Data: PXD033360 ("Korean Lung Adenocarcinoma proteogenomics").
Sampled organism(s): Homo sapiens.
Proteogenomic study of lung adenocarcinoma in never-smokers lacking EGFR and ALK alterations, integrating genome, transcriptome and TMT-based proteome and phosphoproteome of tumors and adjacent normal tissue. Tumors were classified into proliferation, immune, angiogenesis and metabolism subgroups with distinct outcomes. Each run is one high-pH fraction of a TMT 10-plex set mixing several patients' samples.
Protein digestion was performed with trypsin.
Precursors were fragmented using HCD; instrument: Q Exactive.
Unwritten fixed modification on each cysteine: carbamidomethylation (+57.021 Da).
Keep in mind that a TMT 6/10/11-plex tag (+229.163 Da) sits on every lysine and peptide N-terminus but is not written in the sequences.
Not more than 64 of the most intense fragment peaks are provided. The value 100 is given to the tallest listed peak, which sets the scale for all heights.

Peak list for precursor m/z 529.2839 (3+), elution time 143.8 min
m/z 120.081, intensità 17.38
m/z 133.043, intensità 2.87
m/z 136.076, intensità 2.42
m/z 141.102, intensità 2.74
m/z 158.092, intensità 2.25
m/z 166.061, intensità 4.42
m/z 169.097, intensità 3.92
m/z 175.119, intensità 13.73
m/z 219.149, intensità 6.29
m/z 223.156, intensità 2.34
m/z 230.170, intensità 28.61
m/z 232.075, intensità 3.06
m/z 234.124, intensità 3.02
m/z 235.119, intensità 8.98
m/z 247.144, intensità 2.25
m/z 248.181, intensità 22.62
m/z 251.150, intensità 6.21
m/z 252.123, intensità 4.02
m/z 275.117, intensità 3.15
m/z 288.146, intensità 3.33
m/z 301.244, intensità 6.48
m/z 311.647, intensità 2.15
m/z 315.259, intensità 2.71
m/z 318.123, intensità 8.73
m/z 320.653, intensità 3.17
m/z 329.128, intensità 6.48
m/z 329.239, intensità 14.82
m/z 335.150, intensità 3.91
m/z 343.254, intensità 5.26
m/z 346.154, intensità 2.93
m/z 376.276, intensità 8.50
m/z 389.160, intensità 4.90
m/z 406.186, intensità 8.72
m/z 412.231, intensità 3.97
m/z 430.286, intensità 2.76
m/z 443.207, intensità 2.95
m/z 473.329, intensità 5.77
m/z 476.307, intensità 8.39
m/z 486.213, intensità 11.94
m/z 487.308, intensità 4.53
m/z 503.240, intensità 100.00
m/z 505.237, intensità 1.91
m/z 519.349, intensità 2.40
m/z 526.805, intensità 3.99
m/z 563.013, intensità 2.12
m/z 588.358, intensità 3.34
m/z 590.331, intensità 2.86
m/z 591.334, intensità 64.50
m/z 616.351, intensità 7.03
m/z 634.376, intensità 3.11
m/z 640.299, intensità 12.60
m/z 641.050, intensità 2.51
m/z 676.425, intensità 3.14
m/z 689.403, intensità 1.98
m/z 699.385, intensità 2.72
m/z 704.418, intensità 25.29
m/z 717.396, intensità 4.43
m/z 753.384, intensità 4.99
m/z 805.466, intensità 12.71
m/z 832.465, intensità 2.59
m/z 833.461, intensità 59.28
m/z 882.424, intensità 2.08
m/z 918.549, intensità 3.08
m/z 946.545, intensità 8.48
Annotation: 175.12 -> y1+, 335.15 -> y2+, 406.19 -> y3+, 503.24 -> y4+, 252.12 -> y4++, 640.30 -> y5+, 320.65 -> y5++, 753.38 -> y6+, 882.42 -> y7+, 329.24 -> b1+, 476.31 -> b2+, 591.33 -> b3+, 704.42 -> b4+, 833.46 -> b5+, 946.55 -> b6+, 158.09 -> y1-NH3+, 318.12 -> y2-NH3+, 389.16 -> y3-NH3+, 486.21 -> y4-NH3+, 301.24 -> a1+, 676.43 -> a4+, 805.47 -> a5+, 918.55 -> a6+, 141.10 -> internal PA-CO, 169.10 -> internal PA, 223.16 -> internal LH-CO, 232.08 -> internal AC, 235.12 -> internal HP, 251.15 -> internal LH, 329.13 -> internal PAC, 120.08 -> imm F, 133.04 -> imm C(cam), 230.17 -> whole tag
Rank 1: VFDLELHPACR
Certainty: 0.99
Modifications: only the fixed ones | Calculated monoisotopic mass: 1584.8285 Da | Precursor error: +0.8 ppm | Share of listed intensity explained: 78% | Protein's organism: Homo sapiens | Observed mass: 1584.830 Da